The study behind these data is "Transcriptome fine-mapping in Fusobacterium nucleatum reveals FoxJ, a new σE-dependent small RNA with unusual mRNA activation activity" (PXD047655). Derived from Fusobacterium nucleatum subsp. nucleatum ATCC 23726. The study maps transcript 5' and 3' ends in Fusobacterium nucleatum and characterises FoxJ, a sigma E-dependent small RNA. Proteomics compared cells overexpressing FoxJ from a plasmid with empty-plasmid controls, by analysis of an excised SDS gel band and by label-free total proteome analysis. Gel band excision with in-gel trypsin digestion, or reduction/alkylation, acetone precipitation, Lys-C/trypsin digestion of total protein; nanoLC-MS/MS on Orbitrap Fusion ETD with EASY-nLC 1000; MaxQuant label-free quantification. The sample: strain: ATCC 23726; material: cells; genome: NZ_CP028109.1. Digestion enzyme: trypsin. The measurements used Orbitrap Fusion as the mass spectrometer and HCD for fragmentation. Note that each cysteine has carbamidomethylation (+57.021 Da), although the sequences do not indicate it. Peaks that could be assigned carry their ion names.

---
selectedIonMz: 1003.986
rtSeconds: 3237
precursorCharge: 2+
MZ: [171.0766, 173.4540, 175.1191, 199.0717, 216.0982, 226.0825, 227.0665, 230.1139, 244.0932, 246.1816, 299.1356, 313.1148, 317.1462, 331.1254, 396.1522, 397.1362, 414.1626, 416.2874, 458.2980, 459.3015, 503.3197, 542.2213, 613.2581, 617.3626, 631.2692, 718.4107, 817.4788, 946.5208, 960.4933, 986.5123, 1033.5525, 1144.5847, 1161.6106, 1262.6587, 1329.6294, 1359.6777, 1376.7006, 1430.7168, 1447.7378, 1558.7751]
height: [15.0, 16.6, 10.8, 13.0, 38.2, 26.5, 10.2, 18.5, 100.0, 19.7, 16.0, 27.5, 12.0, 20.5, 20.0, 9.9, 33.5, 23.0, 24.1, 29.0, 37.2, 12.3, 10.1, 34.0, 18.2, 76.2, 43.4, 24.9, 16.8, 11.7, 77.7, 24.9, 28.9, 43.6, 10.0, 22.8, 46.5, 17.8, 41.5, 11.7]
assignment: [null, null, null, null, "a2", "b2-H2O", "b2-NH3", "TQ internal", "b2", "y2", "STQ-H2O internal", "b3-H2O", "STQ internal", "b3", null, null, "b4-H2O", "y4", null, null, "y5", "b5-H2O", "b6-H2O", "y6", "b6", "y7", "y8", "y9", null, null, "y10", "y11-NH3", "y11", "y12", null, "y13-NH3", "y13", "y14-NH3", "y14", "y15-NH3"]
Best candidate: NESTQANTQSEVTNSGLVK
Match confidence: 98%
Modifications: none
Calculated mass: 2005.9552 Da
Intensity explained: 84%
Bond coverage: 14 of 18
Protein: Outer membrane autotransporter barrel domain protein (HMPREF0397_0489, D5RBA4)
Protein positions: 1308-1326
Taxon: Fusobacterium nucleatum
Precursor neutral mass: 2005.957 Da